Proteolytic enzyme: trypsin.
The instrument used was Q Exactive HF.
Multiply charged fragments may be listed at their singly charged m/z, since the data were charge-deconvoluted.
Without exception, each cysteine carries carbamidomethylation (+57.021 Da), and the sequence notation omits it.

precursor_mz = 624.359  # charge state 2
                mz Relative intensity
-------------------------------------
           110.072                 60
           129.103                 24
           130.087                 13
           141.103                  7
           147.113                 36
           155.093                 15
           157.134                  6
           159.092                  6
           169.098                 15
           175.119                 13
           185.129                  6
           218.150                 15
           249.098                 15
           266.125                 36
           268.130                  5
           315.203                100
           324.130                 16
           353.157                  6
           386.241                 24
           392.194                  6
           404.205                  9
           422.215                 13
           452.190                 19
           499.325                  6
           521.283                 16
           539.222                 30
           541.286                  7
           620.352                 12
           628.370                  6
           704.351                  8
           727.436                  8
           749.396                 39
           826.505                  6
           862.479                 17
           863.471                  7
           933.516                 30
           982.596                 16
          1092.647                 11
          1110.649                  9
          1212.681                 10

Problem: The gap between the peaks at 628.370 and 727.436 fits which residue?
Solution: Gap: 99.066 | Match: valine (V) | Residue mass: 99.068

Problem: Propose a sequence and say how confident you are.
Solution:
1) HQK[Formyl]VVEIAPAK - probable, 90%

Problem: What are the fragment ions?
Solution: y3 (315.203), imm(H) (110.072), b6 (749.396), y1 (147.113), b2 (266.125), b8 (933.516), y1-H2O (129.103), y4 (386.241), b7 (862.479), y9 (982.596), b4 (521.283), internal-AP (169.098), b2-NH3 (249.098), y2 (218.150), y1-NH3 (130.087), b3 (422.215), b5 (620.352), y10-H2O (1092.647), b3-H2O (404.205), y10 (1110.649), y7 (727.436), internal-AP-CO (141.103), y5 (499.325), internal-IA (185.129), y8 (826.505), internal-IA-CO (157.134), y6 (628.370)